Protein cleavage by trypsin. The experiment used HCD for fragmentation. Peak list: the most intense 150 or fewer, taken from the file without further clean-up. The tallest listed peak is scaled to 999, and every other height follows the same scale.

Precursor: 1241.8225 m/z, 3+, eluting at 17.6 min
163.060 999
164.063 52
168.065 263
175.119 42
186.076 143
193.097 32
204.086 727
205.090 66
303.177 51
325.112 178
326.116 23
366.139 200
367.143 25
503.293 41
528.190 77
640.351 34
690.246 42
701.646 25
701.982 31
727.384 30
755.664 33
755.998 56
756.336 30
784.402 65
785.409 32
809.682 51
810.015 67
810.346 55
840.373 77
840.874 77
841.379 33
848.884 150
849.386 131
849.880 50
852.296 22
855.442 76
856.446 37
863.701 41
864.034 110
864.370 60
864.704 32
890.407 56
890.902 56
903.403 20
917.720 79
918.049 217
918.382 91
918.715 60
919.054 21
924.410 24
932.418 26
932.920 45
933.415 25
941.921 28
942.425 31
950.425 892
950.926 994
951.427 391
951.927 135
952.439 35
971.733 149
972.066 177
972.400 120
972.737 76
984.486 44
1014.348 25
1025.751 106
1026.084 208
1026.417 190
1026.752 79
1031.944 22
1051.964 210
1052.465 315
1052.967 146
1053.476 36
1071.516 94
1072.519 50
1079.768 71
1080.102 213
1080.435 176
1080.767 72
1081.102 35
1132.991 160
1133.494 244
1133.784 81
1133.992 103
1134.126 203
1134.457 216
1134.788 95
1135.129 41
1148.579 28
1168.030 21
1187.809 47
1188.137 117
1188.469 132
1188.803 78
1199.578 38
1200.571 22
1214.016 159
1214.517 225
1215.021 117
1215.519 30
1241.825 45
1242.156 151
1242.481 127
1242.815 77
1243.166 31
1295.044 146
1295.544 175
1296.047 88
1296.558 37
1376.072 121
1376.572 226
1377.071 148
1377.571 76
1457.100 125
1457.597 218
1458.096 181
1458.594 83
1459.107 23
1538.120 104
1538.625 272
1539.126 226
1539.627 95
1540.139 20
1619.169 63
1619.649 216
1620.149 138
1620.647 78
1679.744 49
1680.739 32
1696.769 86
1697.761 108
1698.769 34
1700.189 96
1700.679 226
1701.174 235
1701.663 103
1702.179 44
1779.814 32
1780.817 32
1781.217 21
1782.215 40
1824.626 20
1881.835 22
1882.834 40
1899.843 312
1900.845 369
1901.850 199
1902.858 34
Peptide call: GYYN(HexNAc2Hex10)QSEGGSHTIQR, probability 90%
PTMs: an N-glycan of composition HexNAc2Hex10 on N4; Calculated monoisotopic mass: 3722.4471 Da; Backbone bonds with an ion: 6 of 14; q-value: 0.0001; Observed mass: 3722.446 Da
Marked peaks:
- 168.065: ox HexNAc-2H2O
- 175.119: y1
- 186.076: ox HexNAc-H2O
- 193.097: a2
- 204.086: ox HexNAc
- 205.090: ox HexNAc iso1
- 303.177: y2
- 366.139: ox HexHexNAc
- 367.143: ox HexHexNAc iso1
- 528.190: ox Hex2HexNAc
- 701.646: Y2^3
- 701.982: Y2^3 iso1
- 755.664: Y3^3
- 755.998: Y3^3 iso1
- 756.336: Y3^3 iso2
- 809.682: Y4^3
- 810.015: Y4^3 iso1
- 810.346: Y4^3 iso2
- 848.884: Y0^2
- 849.386: Y0^2 iso1
- 849.880: Y0^2 iso2
- 855.442: y8
- 856.446: y8 iso1
- 863.701: Y5^3
- 864.034: Y5^3 iso1
- 864.370: Y5^3 iso2
- 864.704: Y5^3 iso3
- 950.425: Y1^2
- 950.926: Y1^2 iso1
- 951.427: Y1^2 iso2
- 951.927: Y1^2 iso3
- 984.486: y9
- 1051.964: Y2^2
- 1052.465: Y2^2 iso1
- 1052.967: Y2^2 iso2
- 1053.476: Y2^2 iso3
- 1071.516: y10
- 1072.519: y10 iso1
- 1132.991: Y3^2
- 1133.494: Y3^2 iso1
- 1133.992: Y3^2 iso2
- 1199.578: y11
- 1200.571: y11 iso1
- 1214.016: Y4^2
- 1214.517: Y4^2 iso1
- 1215.021: Y4^2 iso2
- 1215.519: Y4^2 iso3
- 1241.825: prec^3
- 1242.156: prec^3 iso1
- 1242.481: prec^3 iso2
- 1242.815: prec^3 iso3
- 1295.044: Y5^2
- 1295.544: Y5^2 iso1
- 1296.047: Y5^2 iso2
- 1296.558: Y5^2 iso3
- 1696.769: Y0
- 1697.761: Y0 iso1
- 1698.769: Y0 iso2
- 1899.843: Y1
- 1900.845: Y1 iso1
- 1901.850: Y1 iso2
- 1902.858: Y1 iso3